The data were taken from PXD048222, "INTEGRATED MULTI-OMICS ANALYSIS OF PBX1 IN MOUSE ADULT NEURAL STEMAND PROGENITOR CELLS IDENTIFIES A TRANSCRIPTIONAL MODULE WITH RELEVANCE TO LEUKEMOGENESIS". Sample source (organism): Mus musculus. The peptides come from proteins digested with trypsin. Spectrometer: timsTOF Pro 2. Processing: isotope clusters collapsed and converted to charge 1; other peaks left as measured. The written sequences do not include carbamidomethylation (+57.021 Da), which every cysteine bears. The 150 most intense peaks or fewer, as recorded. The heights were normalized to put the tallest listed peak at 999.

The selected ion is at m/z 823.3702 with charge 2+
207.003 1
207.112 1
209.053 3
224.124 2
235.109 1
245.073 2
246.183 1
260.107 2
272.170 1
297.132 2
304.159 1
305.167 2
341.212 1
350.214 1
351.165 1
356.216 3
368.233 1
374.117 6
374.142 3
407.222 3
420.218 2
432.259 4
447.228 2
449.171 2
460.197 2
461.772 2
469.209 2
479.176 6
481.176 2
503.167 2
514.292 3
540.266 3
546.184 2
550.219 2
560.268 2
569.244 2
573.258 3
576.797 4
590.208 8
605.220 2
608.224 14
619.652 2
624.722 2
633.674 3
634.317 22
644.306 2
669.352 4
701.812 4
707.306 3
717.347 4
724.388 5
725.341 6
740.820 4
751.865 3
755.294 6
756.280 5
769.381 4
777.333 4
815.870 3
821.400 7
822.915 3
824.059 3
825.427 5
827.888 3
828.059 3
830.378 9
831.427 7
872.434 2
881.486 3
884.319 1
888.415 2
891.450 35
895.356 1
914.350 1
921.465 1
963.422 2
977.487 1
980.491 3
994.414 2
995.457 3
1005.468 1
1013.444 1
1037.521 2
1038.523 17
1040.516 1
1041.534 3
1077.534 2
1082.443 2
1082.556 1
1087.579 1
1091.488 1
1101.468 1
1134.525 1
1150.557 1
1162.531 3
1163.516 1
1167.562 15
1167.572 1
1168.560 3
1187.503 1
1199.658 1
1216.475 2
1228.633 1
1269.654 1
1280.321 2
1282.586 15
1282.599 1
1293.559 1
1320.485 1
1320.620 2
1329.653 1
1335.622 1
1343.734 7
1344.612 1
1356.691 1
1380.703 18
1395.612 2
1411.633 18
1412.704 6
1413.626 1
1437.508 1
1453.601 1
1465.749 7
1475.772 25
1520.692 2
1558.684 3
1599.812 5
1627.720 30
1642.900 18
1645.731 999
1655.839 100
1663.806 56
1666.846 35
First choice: SFEDEFGTVSDKER
Assignment confidence: 0.90
Calculated mass: 1644.7267 Da | Explained intensity: 69% | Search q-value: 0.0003 | Protein: Crooked neck-like protein 1 (Crnkl1, P63154) | Residues: 599-612 | Precursor neutral mass: 1644.726 Da
Fragment assignments:
ion	m/z
a2	207.11
b2	235.11
y2	304.16
y3	432.26
b4	479.18
b5-H2O	590.21
b5	608.22
y5	634.32
b6	755.29
y8	891.45
b8-H2O	895.36
b9-H2O	994.41
y9	1038.52
y10-NH3	1150.56
y10	1167.56
y10 M+1	1168.56
y11	1282.59
y12	1411.63
b13-H2O	1453.60
y13	1558.68
p	1645.73